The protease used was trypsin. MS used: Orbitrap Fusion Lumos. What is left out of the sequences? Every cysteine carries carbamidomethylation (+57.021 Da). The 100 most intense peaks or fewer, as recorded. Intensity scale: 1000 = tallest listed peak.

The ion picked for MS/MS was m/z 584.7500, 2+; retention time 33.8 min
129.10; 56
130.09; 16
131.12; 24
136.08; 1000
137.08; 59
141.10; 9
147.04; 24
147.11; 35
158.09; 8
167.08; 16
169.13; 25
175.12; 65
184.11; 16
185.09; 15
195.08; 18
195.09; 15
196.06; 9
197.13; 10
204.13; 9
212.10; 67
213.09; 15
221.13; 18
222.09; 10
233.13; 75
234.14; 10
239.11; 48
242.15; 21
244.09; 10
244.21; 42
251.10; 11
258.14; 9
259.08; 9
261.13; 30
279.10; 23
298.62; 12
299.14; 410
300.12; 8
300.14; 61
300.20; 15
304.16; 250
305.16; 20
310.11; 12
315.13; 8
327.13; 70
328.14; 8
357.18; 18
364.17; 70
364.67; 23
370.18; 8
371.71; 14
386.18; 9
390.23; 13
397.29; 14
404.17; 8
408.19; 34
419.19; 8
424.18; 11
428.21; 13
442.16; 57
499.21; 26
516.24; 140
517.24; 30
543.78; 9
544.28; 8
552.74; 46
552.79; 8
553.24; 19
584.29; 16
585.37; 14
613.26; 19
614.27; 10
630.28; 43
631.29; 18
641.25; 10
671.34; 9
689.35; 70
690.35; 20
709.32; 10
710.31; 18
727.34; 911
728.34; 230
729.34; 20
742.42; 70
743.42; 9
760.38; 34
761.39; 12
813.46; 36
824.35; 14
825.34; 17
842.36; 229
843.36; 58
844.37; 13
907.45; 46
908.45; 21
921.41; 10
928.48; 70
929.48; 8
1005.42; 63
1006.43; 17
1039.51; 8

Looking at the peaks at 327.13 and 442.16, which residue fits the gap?
Observed 115.03, residue mass 115.03, matched to aspartate (D).

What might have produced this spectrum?
1) YYDPNPDER [99%]

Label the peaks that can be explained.
imm Y: 136.08
imm Y isotope: 137.08
y(1)-NH3+: 158.09
y(1)+: 175.12
int(PN-CO): 184.11
int(DP-CO): 185.09
int(PN): 212.10
int(DP): 213.09
int(YD-CO): 251.10
int(YD): 279.10
a(2)+: 299.14
a(2)+ isotope: 300.14
y(2)+: 304.16
y(2)+ isotope: 305.16
b(2)+: 327.13
b(2)+ isotope: 328.14
y(6)++: 364.17
y(6)++ isotope: 364.67
y(3)+: 419.19
int(DPNP): 424.18
b(3)+: 442.16
y(4)-NH3+: 499.21
y(4)+: 516.24
y(4)+ isotope: 517.24
y(5)-NH3+: 613.26
y(5)+: 630.28
y(5)+ isotope: 631.29
y(6)-H2O+: 709.32
y(6)-NH3+: 710.31
y(6)+: 727.34
y(6)+ isotope: 728.34
y(6)+ 2nd isotope: 729.34
y(7)-H2O+: 824.35
y(7)-NH3+: 825.34
y(7)+: 842.36
y(7)+ isotope: 843.36
y(7)+ 2nd isotope: 844.37
y(8)+: 1005.42
y(8)+ isotope: 1006.43

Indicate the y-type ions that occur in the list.
y1, y2, y3, y4, y5, y6, y7 and y8.

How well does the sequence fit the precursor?
Error +1.9 ppm vs. calculated m/z 584.7489.

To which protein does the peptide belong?
Vacuolar proton pump subunit B (EHI_189850, A0A8U0WP39), residues 480 to 488.